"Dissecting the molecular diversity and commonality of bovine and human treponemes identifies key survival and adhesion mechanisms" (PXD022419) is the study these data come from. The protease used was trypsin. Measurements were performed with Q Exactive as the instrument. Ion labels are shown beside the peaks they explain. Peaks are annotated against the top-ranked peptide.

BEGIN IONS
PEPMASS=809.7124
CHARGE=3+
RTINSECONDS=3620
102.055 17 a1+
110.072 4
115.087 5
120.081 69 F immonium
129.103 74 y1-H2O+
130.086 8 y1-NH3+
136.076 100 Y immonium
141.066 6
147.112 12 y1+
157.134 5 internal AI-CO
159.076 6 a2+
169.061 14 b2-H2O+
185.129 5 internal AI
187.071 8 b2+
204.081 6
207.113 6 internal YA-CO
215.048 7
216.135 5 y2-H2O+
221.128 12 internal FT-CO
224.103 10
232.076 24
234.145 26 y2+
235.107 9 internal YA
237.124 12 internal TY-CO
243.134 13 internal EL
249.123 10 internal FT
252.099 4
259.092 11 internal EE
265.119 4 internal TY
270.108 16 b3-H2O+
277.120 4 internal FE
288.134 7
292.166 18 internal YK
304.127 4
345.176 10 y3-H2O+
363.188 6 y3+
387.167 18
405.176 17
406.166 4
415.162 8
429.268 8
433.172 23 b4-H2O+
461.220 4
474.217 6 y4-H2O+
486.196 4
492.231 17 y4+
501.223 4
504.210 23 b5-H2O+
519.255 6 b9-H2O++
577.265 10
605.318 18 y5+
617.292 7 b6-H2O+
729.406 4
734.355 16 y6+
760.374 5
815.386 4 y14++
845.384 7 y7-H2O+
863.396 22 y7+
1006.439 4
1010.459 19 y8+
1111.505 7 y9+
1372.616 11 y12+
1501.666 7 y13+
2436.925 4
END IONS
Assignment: EGTYAIYKEGGFTFEELEESK, probability 0.99
Formula: C110H159N23O39
Theoretical neutral mass: 2426.1166 Da
Explained intensity: 80%
Cleavages seen: 13 of 20
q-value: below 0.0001
Protein match: Glutamate dehydrogenase (gluD, A0A0B7GUB4)
Protein positions: 248-268
Order not shown by the fragments: E1-G2, T3-Y7, G10-F12